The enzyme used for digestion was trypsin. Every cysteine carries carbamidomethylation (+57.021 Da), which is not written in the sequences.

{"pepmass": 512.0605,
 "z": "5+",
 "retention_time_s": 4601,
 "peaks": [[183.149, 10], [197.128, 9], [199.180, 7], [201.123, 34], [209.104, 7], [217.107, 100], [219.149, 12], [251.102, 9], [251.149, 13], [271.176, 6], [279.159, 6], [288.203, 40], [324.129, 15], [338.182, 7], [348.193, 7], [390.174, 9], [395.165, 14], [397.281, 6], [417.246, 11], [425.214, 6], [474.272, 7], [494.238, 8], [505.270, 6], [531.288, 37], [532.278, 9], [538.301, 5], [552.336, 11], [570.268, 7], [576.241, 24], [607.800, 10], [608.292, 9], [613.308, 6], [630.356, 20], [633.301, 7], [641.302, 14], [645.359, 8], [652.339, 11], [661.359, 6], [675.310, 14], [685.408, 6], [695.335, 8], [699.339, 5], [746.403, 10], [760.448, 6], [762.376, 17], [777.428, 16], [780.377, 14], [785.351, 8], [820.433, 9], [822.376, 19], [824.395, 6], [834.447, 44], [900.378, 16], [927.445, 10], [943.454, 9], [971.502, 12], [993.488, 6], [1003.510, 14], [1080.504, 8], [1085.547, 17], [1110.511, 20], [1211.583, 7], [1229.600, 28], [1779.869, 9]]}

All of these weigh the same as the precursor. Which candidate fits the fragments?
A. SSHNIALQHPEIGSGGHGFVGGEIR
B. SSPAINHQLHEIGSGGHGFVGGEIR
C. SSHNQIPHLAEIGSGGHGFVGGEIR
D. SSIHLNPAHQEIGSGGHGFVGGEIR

Answer: D, SSIHLNPAHQEIGSGGHGFVGGEIR. Matched fragment ions of the b and y series: 12 for A, 13 for B, 12 for C and 16 for D.

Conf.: firm, 99%
Fragment assignments: [(288.203, "y2"), (417.246, "y3"), (474.272, "y4"), (531.288, "y5"), (630.356, "y6"), (777.428, "y7"), (834.447, "y8"), (971.502, "y9"), (1229.600, "y13"), (425.214, "b4"), (538.301, "b5"), (652.339, "b6"), (820.433, "b8"), (1085.547, "b10"), (607.800, "b11++"), (1779.869, "b18"), (271.176, "y2-NH3"), (1211.583, "y13-H2O"), (338.182, "internal SIH"), (395.165, "internal HQE")]
Likely co-fragmented peptide: VVLLPIDGSEHAER [z=3] - y5 641.302, y7 785.351, y8 900.378, y10 1110.511